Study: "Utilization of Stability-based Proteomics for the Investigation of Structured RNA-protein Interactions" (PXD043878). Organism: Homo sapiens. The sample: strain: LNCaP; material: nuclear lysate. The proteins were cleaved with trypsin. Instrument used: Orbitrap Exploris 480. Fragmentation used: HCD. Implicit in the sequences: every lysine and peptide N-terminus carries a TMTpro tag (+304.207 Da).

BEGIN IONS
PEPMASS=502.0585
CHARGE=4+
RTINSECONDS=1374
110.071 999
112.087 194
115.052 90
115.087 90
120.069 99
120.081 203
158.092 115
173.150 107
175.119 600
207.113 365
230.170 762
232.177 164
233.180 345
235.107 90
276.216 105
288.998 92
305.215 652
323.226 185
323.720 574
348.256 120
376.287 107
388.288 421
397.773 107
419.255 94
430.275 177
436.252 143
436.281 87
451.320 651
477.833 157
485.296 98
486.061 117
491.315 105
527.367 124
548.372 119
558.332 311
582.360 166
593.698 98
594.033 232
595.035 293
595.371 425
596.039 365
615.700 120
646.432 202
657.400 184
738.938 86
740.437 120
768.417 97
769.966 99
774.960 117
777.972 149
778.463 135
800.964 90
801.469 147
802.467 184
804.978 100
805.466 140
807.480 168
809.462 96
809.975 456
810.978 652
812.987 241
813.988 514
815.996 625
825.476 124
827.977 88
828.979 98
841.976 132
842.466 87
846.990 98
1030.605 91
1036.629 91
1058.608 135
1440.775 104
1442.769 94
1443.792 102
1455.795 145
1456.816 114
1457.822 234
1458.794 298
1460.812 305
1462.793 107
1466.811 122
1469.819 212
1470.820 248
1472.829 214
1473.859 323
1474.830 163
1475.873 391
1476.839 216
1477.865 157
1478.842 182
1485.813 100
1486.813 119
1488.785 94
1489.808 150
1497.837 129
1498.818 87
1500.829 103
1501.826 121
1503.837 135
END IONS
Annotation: [(451.320, "y1 +K"), (477.833, "y3²⁺ +AK"), (527.367, "y4²⁺ +V"), (419.255, "b1 +N"), (805.466, "b4 +RVM"), (558.332, "b2-NH3"), (657.400, "b3-NH3"), (1058.608, "b7-CH4SO"), (646.432, "a3"), (486.061, "precursor-CH4SO⁴⁺"), (112.087, "imm(R-NH3)"), (305.215, "cleaved tag")]
Best candidate: NRVMM[+15.9949]VAKK (confidence 0.85)
Modifications: oxidation on M5; Formula: C69[13C]21H160N18[15N]6O21S2; Monoisotopic mass: 2004.2158 Da; Explained intensity: 14%; Cleavages seen: 5 of 8; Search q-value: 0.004; From protein: Protein disulfide-isomerase A3 (PDIA3, P30101); Location: 281-289; Observed mass: 2004.205 Da; Residues whose order the peaks leave open: R2-M4, A7-K8